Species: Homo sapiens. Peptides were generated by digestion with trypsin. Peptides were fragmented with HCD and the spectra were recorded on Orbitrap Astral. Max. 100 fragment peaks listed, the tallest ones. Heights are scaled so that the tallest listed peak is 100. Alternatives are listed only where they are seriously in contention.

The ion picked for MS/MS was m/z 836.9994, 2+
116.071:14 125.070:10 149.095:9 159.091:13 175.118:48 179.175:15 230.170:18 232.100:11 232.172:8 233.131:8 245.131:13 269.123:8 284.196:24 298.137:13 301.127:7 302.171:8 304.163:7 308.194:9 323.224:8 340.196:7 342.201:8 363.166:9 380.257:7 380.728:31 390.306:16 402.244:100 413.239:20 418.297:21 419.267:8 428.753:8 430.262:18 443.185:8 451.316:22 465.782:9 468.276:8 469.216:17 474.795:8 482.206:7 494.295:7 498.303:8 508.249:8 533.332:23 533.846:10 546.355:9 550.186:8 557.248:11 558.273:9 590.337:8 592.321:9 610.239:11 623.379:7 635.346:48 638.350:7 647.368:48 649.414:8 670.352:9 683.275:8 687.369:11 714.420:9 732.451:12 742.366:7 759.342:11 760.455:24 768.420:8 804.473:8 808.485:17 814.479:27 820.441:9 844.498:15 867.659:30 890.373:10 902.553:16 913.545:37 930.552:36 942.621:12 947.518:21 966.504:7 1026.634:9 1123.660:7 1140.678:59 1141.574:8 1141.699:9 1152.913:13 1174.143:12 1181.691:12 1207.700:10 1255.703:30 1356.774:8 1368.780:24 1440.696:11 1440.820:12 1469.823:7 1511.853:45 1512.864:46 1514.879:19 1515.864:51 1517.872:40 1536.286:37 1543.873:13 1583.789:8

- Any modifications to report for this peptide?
  Yes, this peptide carries a TMTpro tag on the N-terminus.

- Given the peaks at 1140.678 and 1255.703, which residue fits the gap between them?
  Subtraction gives 115.025, which matches the residue mass of aspartate (D) (115.027).

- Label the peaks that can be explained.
  y1 (175.118), y3 (402.244), y7 (814.479), y8 (913.545), y9 (1026.634), y10 (1140.678), y11 (1255.703), b1 (418.297), b2 (533.332), b3 (647.368), b4 (760.455), b6 (930.552), y10-NH3 (1123.660), a1 (390.306), internal-LVA (284.196), internal-ILD (342.201), internal-AILD (413.239)

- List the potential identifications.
  1) [+304.2071]-LDNLVAILDINR, 99%

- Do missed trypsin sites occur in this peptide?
  There are none.